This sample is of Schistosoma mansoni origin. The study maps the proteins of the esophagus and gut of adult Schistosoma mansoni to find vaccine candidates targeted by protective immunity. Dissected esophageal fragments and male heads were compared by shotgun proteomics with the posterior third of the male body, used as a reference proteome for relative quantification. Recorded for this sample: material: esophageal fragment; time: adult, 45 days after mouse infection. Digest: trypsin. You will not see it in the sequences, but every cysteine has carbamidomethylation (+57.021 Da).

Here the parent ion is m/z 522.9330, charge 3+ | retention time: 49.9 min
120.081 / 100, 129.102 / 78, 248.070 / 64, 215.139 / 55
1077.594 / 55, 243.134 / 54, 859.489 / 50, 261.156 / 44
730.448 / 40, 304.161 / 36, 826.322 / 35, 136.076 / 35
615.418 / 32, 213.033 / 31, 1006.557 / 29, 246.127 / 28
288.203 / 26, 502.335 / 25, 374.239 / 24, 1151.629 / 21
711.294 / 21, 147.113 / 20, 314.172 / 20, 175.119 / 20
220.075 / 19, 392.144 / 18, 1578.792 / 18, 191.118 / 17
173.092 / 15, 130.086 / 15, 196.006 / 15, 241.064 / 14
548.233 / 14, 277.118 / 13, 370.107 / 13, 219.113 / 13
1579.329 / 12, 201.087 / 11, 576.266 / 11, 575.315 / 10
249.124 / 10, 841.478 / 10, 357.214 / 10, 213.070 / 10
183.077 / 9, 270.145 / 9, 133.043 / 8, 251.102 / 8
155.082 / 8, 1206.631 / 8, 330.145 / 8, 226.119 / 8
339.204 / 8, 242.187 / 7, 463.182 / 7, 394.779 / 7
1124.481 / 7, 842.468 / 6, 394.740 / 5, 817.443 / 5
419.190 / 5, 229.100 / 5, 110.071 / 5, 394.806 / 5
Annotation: 120.08 = immonium F; 129.10 = y1-H2O; 248.07 = b2; 215.14 = internal-IE-CO; 1077.59 = y9; 243.13 = internal-IE; 859.49 = y7; 261.16 = y2; 730.45 = y6; 615.42 = y5; 1006.56 = y8; 502.34 = y4; 374.24 = y3; 147.11 = y1; 314.17 = internal-IEA; 220.08 = a2; 392.14 = internal-FED; 191.12 = internal-AF-CO; 173.09 = internal-EA-CO; 130.09 = y1-NH3; 277.12 = internal-FE; 219.11 = internal-AF; 201.09 = internal-EA; 249.12 = internal-FE-CO; 841.48 = y7-H2O; 357.21 = y3-NH3; 183.08 = internal-EA-H2O; 133.04 = immonium C(cam); 1206.63 = y10; 242.19 = internal-LK; 463.18 = internal-AFED; 842.47 = y7-NH3
Possible peptides:
1. SCIEAFEDLKLNK, 0.99
Modifications: only the fixed ones | Calculated monoisotopic mass: 1565.7759 Da | Cleavages seen: 11 of 12 | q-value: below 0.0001 | Species: Schistosoma mansoni | Precursor neutral mass: 1565.777 Da
Probable second peptide in the scan: MTLVAAGVDYEDER, charge 3, m/z 523.58; its peaks: 175.12 = y1; 304.16 = y2; 419.19 = y3; 548.23 = y4; 711.29 = y5; 826.32 = y6; 1124.48 = y10